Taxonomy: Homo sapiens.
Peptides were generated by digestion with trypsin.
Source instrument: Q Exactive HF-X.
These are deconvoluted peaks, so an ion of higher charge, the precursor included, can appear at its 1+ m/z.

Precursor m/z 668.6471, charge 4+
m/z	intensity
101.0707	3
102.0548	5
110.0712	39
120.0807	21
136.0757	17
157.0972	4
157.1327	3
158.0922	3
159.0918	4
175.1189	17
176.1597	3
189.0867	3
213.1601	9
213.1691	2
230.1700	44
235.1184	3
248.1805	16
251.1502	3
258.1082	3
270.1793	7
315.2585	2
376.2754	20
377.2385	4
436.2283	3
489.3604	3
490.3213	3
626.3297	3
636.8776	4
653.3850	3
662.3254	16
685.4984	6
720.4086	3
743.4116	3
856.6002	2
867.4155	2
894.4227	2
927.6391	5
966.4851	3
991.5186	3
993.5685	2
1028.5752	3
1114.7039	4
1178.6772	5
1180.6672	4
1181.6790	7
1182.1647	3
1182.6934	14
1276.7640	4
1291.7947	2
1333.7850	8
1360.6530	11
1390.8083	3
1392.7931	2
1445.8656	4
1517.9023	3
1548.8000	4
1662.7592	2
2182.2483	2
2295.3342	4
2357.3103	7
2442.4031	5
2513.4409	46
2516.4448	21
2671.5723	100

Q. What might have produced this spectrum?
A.
1) [TMT6plex]-FIYGK[TMT6plex]DVFEAFYK[TMT6plex]K[TMT6plex] (99%)

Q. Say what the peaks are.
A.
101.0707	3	none
102.0548	5	imm(E)
110.0712	39	none
120.0807	21	imm(F)
136.0757	17	imm(Y)
157.0972	4	none
157.1327	3	none
158.0922	3	none
159.0918	4	none
175.1189	17	none
176.1597	3	none
189.0867	3	none
213.1601	9	none
213.1691	2	none
230.1700	44	intact tag
235.1184	3	none
248.1805	16	none
251.1502	3	none
258.1082	3	none
270.1793	7	none
315.2585	2	none
376.2754	20	y1
377.2385	4	b1
436.2283	3	none
489.3604	3	none
490.3213	3	b2
626.3297	3	none
636.8776	4	none
653.3850	3	b3
662.3254	16	none
685.4984	6	none
720.4086	3	none
743.4116	3	none
856.6002	2	none
867.4155	2	none
894.4227	2	none
927.6391	5	none
966.4851	3	none
991.5186	3	none
993.5685	2	none
1028.5752	3	none
1114.7039	4	y5
1178.6772	5	none
1180.6672	4	none
1181.6790	7	none
1182.1647	3	none
1182.6934	14	b6
1276.7640	4	none
1291.7947	2	none
1333.7850	8	none
1360.6530	11	none
1390.8083	3	y7
1392.7931	2	none
1445.8656	4	none
1517.9023	3	none
1548.8000	4	none
1662.7592	2	none
2182.2483	2	y12
2295.3342	4	y13
2357.3103	7	none
2442.4031	5	none
2513.4409	46	none
2516.4448	21	none
2671.5723	100	parent

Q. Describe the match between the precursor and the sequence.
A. Error in ppm: -0.1 (calculated m/z 668.6472).

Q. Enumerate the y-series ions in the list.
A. y1, y5, y7, y12 and y13.

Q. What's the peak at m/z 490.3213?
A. Peak m/z 490.3213 -> b2: the first 2 residues (FI), charge 1+.